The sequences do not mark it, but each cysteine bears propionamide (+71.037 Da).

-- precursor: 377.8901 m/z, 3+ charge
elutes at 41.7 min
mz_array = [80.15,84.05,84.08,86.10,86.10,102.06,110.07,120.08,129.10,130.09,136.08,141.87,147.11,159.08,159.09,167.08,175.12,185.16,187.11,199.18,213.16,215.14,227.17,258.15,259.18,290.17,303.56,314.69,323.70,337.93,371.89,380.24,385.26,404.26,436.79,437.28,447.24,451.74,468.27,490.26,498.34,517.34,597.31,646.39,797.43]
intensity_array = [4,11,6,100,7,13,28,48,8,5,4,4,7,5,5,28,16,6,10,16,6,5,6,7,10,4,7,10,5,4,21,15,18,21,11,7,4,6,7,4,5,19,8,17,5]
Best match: QMLLELTKR, probability 99%
Modified residues: none | Elemental formula: C49H90N14O14S | Error: +0.3 ppm | Bonds covered: 6 of 8 | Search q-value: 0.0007 | Taxon: Bos taurus | Precursor neutral mass: 1130.648 Da | Order not fixed by the main ion series: Q1-M2, T7-K8
Annotation:
mz,ion
175.12,y1 +R
404.26,y3 +TK
517.34,y4 +L
259.18,y4^2+
646.39,y5 +E
323.70,y5^2+
380.24,y6^2+ +L
436.79,y7^2+ +L
314.69,y5-18^2+
468.27,b4-18
597.31,b5-18
371.89,prec-18^3+
199.18,LL-28 internal
215.14,LT internal
227.17,LL internal
84.05,E-18 immonium
84.08,K-17 immonium
86.10,L/I immonium
102.06,E immonium

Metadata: The analysed material came from Bos taurus. Conditions of this sample: strain: German Holstein; material: kidney cortex and medulla; medium: total mixed ration, 15% crude protein. Proteins were proteolysed with trypsin. Instrument | Q Exactive HF.